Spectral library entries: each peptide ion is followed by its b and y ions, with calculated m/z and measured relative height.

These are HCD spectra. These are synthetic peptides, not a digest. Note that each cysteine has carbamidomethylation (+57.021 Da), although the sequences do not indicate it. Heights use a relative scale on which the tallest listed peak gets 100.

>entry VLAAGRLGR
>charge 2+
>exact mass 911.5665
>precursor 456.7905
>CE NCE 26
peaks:
175.119 = 42 <y1>
213.160 = 100 <b2>
232.140 = 9 <y2>
279.677 = 3 <y5++>
284.197 = 31 <b3>
315.196 = 17 <y6++>
345.224 = 19 <y3>
350.714 = 63 <y7++>
355.234 = 7 <b4>
407.256 = 89 <y8++>
558.347 = 22 <y5>
568.357 = 12 <b6>
629.384 = 26 <y6>
700.421 = 98 <y7>
738.462 = 34 <b8>
813.505 = 10 <y8>
$$$$

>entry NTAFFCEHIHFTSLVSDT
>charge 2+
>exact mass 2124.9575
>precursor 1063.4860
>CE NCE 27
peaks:
216.098 = 31 <b2>
287.135 = 26 <b3>
434.203 = 12 <b4>
621.309 = 6 <y6>
702.811 = 7 <b11++>
753.335 = 29 <b12++>
796.851 = 44 <b13++>
853.393 = 69 <b14++>
902.927 = 100 <b15++>
946.443 = 10 <b16++>
1003.957 = 76 <b17++>
1006.465 = 10 <y17++>
1006.484 = 10 <y9>
1007.404 = 8 <b8>
1119.568 = 9 <y10>
1120.488 = 11 <b9>
1257.547 = 12 <b10>
$$$$

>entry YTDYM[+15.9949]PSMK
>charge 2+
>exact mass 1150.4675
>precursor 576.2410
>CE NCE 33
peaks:
147.113 = 19 <y1>
265.118 = 16 <b2>
278.153 = 9 <y2>
365.185 = 9 <y3>
380.145 = 13 <b3>
386.672 = 2 <y6++>
462.238 = 100 <y4>
609.273 = 15 <y5>
772.337 = 23 <y6>
887.364 = 53 <y7>
988.411 = 35 <y8>
$$$$

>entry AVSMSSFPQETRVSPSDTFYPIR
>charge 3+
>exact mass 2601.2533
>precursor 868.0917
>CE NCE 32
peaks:
171.113 = 49 <b2>
175.119 = 34 <y1>
258.145 = 42 <b3>
385.256 = 10 <y3>
548.319 = 8 <y4>
719.378 = 8 <y12++>
769.902 = 17 <y13++>
796.435 = 48 <y6>
898.452 = 11 <y15++>
946.979 = 100 <y16++>
1020.513 = 22 <y17++>
1064.029 = 23 <y18++>
1095.547 = 23 <y9>
1107.545 = 54 <y19++>
1173.065 = 13 <y20++>
1182.579 = 20 <y10>
1216.581 = 35 <y21++>
$$$$

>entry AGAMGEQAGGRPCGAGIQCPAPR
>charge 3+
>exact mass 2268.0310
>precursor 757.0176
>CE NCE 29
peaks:
129.066 = 5 <b2>
175.119 = 3 <y1>
200.103 = 22 <b3>
517.208 = 6 <b6>
642.303 = 14 <y12++>
720.353 = 5 <y13++>
728.351 = 8 <y6>
748.864 = 8 <y14++>
777.375 = 48 <y15++>
812.893 = 45 <y16++>
876.923 = 48 <y17++>
898.456 = 6 <y8>
941.444 = 21 <y18++>
969.955 = 100 <y19++>
986.447 = 5 <b11>
1035.475 = 15 <y20++>
1283.598 = 4 <y12>
$$$$